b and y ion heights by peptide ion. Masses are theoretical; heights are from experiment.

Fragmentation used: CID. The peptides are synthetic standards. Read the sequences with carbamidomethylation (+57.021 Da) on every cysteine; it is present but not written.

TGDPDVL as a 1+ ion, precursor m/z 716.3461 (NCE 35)
274.103	2	b3+
371.156	1	b4+
443.250	20	y4+
486.183	7	b5+
558.277	3	y5+
585.251	100	b6+

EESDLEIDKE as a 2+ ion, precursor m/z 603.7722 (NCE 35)
259.092	14	b2+
276.155	19	y2+
346.124	2	b3+
373.700	13	y6++
391.182	64	y3+
431.214	1	y7++
461.151	4	b4+
474.730	21	y8++
504.266	100	y4+
530.246	20	b9++
539.251	8	y9++
574.235	7	b5+
633.309	68	y5+
703.278	9	b6+
746.393	17	y6+
816.362	12	b7+
861.420	9	y7+
931.389	13	b8+
948.452	25	y8+
1059.484	16	b9+
1077.495	1	y9+

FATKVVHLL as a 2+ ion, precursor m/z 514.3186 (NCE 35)
219.113	10	b2+
245.186	17	y2+
320.160	7	b3+
382.245	14	y3+
392.229	34	b7++
405.266	21	y7++
440.784	66	y8++
448.255	31	b4+
448.771	100	b8++
481.313	48	y4+
547.324	3	b5+
580.382	14	y5+
646.392	10	b6+
708.477	7	y6+
783.451	34	b7+
809.524	17	y7+
880.561	10	y8+
896.535	7	b8+

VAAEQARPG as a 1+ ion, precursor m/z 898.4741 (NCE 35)
329.193	11	y3+
371.193	6	b4+
400.230	14	y4+
499.251	7	b5+
528.289	46	y5+
570.288	12	b6+
657.331	3	y6+
726.389	100	b7+
728.369	5	y7+
799.406	2	y8+
823.442	6	b8+

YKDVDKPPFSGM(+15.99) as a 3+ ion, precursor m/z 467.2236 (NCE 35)
166.053	30	y1+
223.075	16	y2+
292.166	11	b2+
310.107	14	y3+
311.148	6	b5++
375.195	70	b6++
390.191	5	y7++
407.193	5	b3+
423.721	6	b7++
447.705	2	y8++
457.175	3	y4+
506.261	10	b4+
545.782	52	b9++
554.228	5	y5+
589.298	29	b10++
617.809	100	b11++
618.800	67	y11++
621.288	22	b5+
651.281	52	y6+
749.383	5	b6+
943.488	2	b8+

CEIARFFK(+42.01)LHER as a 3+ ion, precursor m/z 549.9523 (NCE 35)
175.119	3	y1+
221.114	2	y3++
277.656	1	y4++
290.081	12	b2+
304.162	4	y2+
362.709	2	y5++
389.189	2	b6++
403.165	6	b3+
436.243	2	y6++
441.220	14	y3+
474.202	2	b4+
509.777	2	y7++
554.305	4	y4+
587.828	4	y8++
604.318	1	b9++
623.346	23	y9++
630.303	2	b5+
672.848	3	b10++
679.888	100	y10++
724.410	6	y5+
737.369	7	b11++
744.410	13	y11++
777.371	2	b6+
871.478	1	y6+
924.440	4	b7+
1094.545	1	b8+
1207.629	1	b9+

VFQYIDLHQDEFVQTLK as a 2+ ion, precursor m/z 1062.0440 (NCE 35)
361.245	6	y3+
375.203	13	b3+
489.303	14	y4+
490.258	3	y8++
538.266	18	b4+
588.372	12	y5+
622.817	4	y10++
651.350	10	b5+
679.359	3	y11++
694.828	2	b11++
735.440	21	y6+
736.873	11	y12++
766.377	16	b6+
768.362	10	b12++
793.415	11	y13++
817.896	6	b13++
864.483	24	y7+
874.946	16	y14++
879.461	13	b7+
881.925	3	b14++
932.449	12	b15++
938.976	16	y15++
979.509	33	y8+
988.991	10	b16++
1012.510	19	y16++
1016.520	47	b8+
1107.568	41	y9+
1144.579	23	b9+
1244.627	100	y10+
1259.605	21	b10+
1357.711	50	y11+
1388.648	27	b11+
1472.738	70	y12+
1535.717	22	b12+
1585.822	22	y13+
1634.785	37	b13+
1748.885	10	y14+
1762.844	17	b14+
1863.891	4	b15+
1976.975	2	b16+

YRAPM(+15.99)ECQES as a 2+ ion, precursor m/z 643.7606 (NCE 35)
235.092	1	y2+
320.172	26	b2+
363.151	5	y3+
391.209	9	b3+
462.689	1	b7++
488.262	2	b4+
523.182	8	y4+
526.718	11	b8++
591.239	100	b9++
635.297	35	b5+
764.340	14	b6+
896.312	9	y7+
924.370	11	b7+
967.350	35	y8+
1052.429	15	b8+

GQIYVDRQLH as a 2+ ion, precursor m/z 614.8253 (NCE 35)
186.087	9	b2+
269.161	4	y2+
299.171	11	b3+
384.212	1	y6++
397.219	1	y3+
416.719	2	b7++
462.235	5	b4+
465.743	19	y7++
480.749	1	b8++
522.285	43	y8++
537.291	2	b9++
553.320	39	y4+
561.303	7	b5+
586.315	18	y9++
668.347	27	y5+
676.330	7	b6+
767.416	32	y6+
832.431	7	b7+
930.479	47	y7+
960.490	15	b8+
1043.563	13	y8+
1073.574	100	b9+

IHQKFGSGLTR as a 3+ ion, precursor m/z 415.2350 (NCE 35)
223.640	12	y4++
369.201	6	y7++
379.209	9	b3+
389.251	6	y3+
433.248	18	y8++
446.272	21	y4+
497.277	100	y9++
507.304	6	b4+
533.304	15	y5+
565.807	41	y10++
590.326	26	y6+
737.394	26	y7+

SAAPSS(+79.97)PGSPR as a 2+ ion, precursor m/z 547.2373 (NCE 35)
159.076	1	b2+
230.114	6	b3+
272.172	9	y2+
359.204	3	y3+
384.158	3	y7++
414.198	1	b5+
432.684	100	y8++
468.203	47	y9++
503.721	1	y10++
513.278	12	y5+
680.276	2	y6+
735.271	5	b8+
767.308	2	y7+
822.303	2	b9+
864.361	25	y8+
935.398	2	y9+

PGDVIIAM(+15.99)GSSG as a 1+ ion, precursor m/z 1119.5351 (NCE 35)
369.177	24	b4+
454.160	23	y5+
482.261	56	b5+
525.197	27	y6+
595.345	96	b6+
638.281	74	y7+
666.382	99	b7+
751.365	28	y8+
813.417	100	b8+
850.434	12	y9+
870.439	45	b9+
957.471	76	b10+
965.461	3	y10+
1022.482	3	y11+
1044.503	79	b11+